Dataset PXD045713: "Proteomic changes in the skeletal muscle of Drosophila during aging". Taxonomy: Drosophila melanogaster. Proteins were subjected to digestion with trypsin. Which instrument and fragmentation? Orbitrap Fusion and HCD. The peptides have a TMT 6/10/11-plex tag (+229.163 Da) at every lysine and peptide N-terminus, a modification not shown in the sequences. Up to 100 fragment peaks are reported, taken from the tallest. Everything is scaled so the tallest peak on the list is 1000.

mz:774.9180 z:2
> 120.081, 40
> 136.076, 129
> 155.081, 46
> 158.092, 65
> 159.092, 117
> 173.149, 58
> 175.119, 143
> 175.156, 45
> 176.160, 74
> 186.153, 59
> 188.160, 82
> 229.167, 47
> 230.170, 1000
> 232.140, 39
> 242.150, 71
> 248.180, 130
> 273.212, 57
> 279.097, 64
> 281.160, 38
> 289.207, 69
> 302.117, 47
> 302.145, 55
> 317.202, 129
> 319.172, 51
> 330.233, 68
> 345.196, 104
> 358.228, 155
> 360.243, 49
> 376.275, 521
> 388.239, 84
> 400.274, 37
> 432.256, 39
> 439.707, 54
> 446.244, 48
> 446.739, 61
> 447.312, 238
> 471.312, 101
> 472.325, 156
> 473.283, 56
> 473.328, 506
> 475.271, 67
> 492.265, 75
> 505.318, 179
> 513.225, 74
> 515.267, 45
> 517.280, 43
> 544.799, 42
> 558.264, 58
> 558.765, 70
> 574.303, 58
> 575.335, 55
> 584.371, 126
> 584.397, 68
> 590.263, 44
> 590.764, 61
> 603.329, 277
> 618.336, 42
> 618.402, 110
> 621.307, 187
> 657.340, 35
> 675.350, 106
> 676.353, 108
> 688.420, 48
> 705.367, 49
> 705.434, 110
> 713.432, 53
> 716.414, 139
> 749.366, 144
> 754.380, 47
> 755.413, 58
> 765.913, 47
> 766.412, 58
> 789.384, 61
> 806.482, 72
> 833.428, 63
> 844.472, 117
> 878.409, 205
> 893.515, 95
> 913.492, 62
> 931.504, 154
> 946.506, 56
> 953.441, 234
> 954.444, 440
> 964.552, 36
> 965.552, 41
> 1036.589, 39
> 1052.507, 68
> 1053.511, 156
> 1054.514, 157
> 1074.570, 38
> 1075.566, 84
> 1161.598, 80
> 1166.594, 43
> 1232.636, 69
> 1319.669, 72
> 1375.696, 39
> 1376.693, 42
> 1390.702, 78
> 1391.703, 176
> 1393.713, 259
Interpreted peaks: {"175.119": "y1 +R", "232.140": "y2 +G", "319.172": "y3 +S", "432.256": "y4 +L", "618.336": "y5 +W", "705.367": "y6 +S", "833.428": "y7 +Q", "946.506": "y8 +I", "1074.570": "y9 +Q", "1161.598": "y10 +S", "1232.636": "y11 +A", "317.202": "b1 +S", "388.239": "b2 +A", "475.271": "b3 +S", "603.329": "b4 +Q", "716.414": "b5 +I", "844.472": "b6 +Q", "931.504": "b7 +S", "158.092": "y1-NH3", "302.145": "y3-NH3", "913.492": "b7-H2O", "289.207": "a1", "360.243": "a2", "575.335": "a4", "688.420": "a5", "765.913": "precursor-H2O²⁺", "766.412": "precursor-NH3²⁺", "159.092": "W immonium", "230.170": "whole tag"}
Candidate: SASQIQSWLSGR
Chance of being right: 99%
Mods: only the fixed ones; Formula: C64[13C]4H110N19[15N]O21; Error: -2.9 ppm; Source protein: Uncharacterized protein, isoform C (Dmel\CG1208, A8JQU1); Position in protein: 491-502; Taxon: Drosophila melanogaster; Observed mass: 1547.821 Da; Order not shown by the fragments: none
Further peaks fit a co-eluting peptide: SEAGTYDVIQAEIQHAK/3 at m/z 773.42, with y1 376.275, b2 446.244, y2 447.312, b3 517.280, b4 574.303, y3 584.371, b5 675.350, b7 953.441, b8 1052.507